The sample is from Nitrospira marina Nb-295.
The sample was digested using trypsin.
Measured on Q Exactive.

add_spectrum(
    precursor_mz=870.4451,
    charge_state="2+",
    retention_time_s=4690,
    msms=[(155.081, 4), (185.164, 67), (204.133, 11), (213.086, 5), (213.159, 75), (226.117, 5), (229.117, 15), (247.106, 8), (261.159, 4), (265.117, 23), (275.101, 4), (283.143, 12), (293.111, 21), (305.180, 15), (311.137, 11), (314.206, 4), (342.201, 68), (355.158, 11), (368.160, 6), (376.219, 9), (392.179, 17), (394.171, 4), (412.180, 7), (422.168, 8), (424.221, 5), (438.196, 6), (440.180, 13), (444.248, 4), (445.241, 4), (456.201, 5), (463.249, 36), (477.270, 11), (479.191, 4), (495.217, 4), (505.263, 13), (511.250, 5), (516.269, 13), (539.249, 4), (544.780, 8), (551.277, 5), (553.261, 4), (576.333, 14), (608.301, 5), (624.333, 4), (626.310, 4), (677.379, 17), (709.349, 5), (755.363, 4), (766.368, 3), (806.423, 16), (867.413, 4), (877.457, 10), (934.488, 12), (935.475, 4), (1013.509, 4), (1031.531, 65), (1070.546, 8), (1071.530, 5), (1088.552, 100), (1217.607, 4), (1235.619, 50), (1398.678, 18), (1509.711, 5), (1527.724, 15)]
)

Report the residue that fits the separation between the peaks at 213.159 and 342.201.
The gap amounts to 129.042; the matching residue is glutamate (E) at residue mass 129.043.

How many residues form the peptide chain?
Peptide length = 17 residues.

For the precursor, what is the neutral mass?
Neutral mass = 2 × (m/z − 1.00728) = 1738.876 Da.

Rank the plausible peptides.
IVEYFGPGAETISATGK 99%

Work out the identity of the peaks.
204.133 y2
305.180 y3
376.219 y4
463.249 y5
576.333 y6
677.379 y7
806.423 y8
877.457 y9
1031.531 y11
516.269 y11(2+)
1088.552 y12
544.780 y12(2+)
1235.619 y13
1398.678 y14
1527.724 y15
213.159 b2
342.201 b3
505.263 b4
709.349 b6
445.241 y5-H2O
1070.546 y12-H2O
1071.530 y12-NH3
1217.607 y13-H2O
1509.711 y15-H2O
755.363 y15-H2O(2+)
185.164 a2
314.206 a3
477.270 a4
155.081 int(GP)
226.117 int(PGA)
229.117 int(VE)
265.117 int(EY-CO)
275.101 int(EY-H2O)
283.143 int(YF-CO)
293.111 int(EY)
311.137 int(YF)
355.158 int(PGAE)
368.160 int(YFG)
392.179 int(VEY)
422.168 int(EYF-H2O)
440.180 int(EYF)
539.249 int(VEYF)

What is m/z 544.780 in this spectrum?
The peak at m/z 544.780 is the ion y12(2+), which here means the last 12 residues (GPGAETISATGK), charge 2+.

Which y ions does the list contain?
y2, y3, y4, y5, y6, y7, y8, y9, y11, y12, y13, y14 and y15.